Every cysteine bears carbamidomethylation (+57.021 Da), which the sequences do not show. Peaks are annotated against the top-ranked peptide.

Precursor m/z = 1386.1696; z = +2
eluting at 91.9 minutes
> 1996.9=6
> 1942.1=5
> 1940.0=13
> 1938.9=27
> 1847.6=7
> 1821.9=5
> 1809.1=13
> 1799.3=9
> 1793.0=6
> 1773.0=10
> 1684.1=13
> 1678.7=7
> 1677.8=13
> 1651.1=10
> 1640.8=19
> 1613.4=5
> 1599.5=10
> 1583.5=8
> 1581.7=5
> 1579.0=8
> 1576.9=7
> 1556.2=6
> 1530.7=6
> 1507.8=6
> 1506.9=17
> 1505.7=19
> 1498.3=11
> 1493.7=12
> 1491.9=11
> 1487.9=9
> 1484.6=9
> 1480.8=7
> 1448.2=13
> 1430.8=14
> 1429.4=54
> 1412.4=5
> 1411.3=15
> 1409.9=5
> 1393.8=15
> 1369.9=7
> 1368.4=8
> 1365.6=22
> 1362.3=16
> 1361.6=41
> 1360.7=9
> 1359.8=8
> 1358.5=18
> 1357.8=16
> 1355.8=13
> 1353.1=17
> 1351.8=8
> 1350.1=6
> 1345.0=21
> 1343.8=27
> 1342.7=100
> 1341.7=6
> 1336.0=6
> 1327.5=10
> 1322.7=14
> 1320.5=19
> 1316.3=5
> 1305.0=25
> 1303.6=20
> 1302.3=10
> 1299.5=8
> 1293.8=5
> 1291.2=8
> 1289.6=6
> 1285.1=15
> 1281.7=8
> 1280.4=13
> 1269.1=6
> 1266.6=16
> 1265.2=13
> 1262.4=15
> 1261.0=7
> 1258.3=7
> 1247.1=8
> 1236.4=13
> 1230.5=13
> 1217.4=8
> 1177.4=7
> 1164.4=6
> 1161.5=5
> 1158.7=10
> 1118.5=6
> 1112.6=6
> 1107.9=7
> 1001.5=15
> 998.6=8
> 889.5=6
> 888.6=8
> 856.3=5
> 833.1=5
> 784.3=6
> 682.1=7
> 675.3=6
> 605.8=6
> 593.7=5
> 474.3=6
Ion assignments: 888.6 is y8, 1001.5 is y9 +I, 1342.7 is y12 +PDE, 1505.7 is y13 +Y, 1576.9 is y14 +A, 1677.8 is y15 +T, 1938.9 is y17 +TC, 1107.9 is y19++ +EF, 1164.4 is y20++ +L, 1285.1 is y23++ +GPS, 1266.6 is b12, 1429.4 is b13 +Y, 1996.9 is b18, 1112.6 is y10-H2O, 1177.4 is b11-H2O, 889.5 is y8 M+1, 1343.8 is y12 M+1, 1506.9 is y13 M+1, 1678.7 is y15 M+1, 1940.0 is y17 M+1
Candidate sequences:
#1 SDGPSLEFTCTAYPDEILIDTLSVK (highly likely)
Mods: only the fixed ones; Molecular formula: C122H191N27O44S; Theoretical neutral mass: 2770.3259 Da; Explained intensity: 32%; Bonds covered: 11 of 24; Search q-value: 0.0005; Stretches of unproven order: S1-D2, G3-S5, E7-F8, T9-C10, P14-E16, I19-K25

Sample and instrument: Peptides were generated by digestion with trypsin. The technique used to fragment the peptides was CID. Fragments were measured at unit resolution, so match them within 0.5 m/z.